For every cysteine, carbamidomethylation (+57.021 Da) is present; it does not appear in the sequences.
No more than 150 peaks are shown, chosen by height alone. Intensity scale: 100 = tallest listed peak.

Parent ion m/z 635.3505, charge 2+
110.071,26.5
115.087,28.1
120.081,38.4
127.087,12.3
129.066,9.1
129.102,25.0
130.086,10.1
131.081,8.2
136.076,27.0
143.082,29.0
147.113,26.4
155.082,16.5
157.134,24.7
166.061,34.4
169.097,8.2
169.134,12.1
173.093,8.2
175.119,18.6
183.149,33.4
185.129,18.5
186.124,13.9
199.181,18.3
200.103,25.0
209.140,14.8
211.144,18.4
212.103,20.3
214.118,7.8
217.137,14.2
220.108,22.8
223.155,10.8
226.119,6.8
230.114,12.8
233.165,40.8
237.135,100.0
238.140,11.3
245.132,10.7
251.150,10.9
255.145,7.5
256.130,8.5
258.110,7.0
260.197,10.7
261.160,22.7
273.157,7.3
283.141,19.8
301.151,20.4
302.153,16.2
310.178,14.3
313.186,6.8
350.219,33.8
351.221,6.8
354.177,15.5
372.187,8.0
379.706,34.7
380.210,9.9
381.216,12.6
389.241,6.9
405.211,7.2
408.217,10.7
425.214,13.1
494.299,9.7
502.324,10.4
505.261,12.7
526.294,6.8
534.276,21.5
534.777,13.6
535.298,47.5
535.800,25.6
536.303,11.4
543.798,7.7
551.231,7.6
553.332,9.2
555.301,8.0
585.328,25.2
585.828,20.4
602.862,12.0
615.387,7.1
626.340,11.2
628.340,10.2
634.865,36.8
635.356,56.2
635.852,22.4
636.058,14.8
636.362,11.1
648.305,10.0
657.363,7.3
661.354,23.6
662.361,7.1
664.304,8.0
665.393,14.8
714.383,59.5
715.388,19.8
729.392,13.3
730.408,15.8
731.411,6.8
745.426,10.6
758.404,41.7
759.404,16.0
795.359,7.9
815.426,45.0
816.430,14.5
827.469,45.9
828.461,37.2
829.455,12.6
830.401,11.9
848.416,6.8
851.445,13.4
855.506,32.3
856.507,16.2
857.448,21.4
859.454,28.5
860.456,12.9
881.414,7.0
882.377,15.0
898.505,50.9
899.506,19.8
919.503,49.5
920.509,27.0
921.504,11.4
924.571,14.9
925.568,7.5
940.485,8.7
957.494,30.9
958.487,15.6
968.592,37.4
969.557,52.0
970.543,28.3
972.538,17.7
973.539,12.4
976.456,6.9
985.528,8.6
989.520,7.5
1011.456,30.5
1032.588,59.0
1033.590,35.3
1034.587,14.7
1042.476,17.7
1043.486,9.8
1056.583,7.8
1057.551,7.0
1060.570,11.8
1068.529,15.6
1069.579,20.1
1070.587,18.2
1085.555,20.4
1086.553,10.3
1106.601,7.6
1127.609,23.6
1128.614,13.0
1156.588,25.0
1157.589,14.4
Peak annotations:
147.113,y1
310.178,y2
381.216,y3
494.299,y4
657.363,y5
714.383,y6
827.469,y7
898.505,y8
1127.609,y11
143.082,b2
200.103,b3
301.151,b4
372.187,b5
129.102,y1-H2O
130.086,y1-NH3
555.301,y11-H2O 2+
283.141,b4-H2O
354.177,b5-H2O
425.214,b6-H2O
115.087,a2
273.157,a4
626.340,parent-H2O 2+
212.103,int AGT-H2O
230.114,int AGT
313.186,int AALG
405.211,int ALGY
136.076,Y immonium
715.388,y6 iso1
899.506,y8 iso1
1128.614,y11 iso1
Assignment: AAGTAALGYLAYK
Posterior probability: 90%
Modifications: none
Chemical formula: C59H92N14O17
Matched intensity: 21%
Cleavages seen: 11 of 12
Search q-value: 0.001
Protein match: CDGSH iron-sulfur domain-containing protein 1 (Cisd1, Q91WS0)
Measured neutral mass: 1268.686 Da
Specificity: one end was not made by the enzyme
Residues whose order the peaks leave open: none

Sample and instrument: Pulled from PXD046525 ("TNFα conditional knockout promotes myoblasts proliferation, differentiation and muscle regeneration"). The analysed material came from Mus musculus. The sample: material: primary myoblasts; genotype: floxed control (Tnf flox); time: 2 days differentiation; extract: nuclear protein fraction. Digestion was done with trypsin. Fragmentation by HCD; spectra measured on Orbitrap Exploris 480.